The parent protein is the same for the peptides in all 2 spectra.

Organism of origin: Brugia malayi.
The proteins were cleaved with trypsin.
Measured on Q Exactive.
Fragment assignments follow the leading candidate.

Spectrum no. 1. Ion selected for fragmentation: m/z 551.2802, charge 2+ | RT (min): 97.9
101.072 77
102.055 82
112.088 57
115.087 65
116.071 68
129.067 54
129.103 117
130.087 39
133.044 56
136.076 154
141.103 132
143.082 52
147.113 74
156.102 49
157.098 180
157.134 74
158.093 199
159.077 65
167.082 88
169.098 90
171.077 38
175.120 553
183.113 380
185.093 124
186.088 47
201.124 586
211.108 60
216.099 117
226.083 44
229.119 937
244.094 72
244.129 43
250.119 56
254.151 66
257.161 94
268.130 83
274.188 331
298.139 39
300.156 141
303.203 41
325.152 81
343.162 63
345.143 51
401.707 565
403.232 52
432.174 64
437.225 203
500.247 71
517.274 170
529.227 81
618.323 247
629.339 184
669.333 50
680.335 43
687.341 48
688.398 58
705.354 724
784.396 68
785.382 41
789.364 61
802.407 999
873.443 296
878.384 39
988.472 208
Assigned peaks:
y1 175.120
y2 274.188
y3 403.232
y4 517.274
y5 618.323
y6 705.354
y7 802.407
y7^2 401.707
y8 873.443
y8^2 437.225
y9 988.472
b2 229.119
b3 300.156
y1-NH3 158.093
y2-NH3 257.161
y4-NH3 500.247
y6-H2O 687.341
y7-H2O 784.396
y7-NH3 785.382
b2-H2O 211.108
a2 201.124
int. AP-CO 141.103
int. PS-CO 157.098
int. PS-H2O 167.082
int. AP 169.098
int. PS 185.093
int. TN 216.099
int. NE-H2O 226.083
int. NE 244.094
int. NEV-H2O 325.152
int. NEV 343.162
int. TNE 345.143
int. STNE 432.174
int. PSTNE 529.227
imm. E 102.055
imm. R-NH3 112.088
Peptide: LDAPSTNEVR
Match confidence: 0.99

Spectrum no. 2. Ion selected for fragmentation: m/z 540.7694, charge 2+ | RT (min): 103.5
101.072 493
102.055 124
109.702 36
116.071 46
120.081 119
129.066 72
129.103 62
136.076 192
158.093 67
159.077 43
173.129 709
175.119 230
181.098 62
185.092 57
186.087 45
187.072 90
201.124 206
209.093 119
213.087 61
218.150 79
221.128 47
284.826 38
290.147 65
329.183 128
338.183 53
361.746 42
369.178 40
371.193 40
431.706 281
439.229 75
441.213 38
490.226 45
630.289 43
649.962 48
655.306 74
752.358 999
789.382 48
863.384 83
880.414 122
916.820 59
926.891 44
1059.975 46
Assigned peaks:
y1 175.119
y2 338.183
y3 439.229
y5 655.306
y6 752.358
y7 880.414
b2 201.124
b3 329.183
y1-NH3 158.093
y7-NH3 863.384
y7-H2O^2 431.706
a2 173.129
int. PD-CO 185.092
int. PD 213.087
imm. Q 101.072
imm. Y 136.076
Peptide: SLQPDTTYR
Match confidence: 0.99

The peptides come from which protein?
Fibronectin type III domain containing protein (Bm4801, A0A4E9F3V9).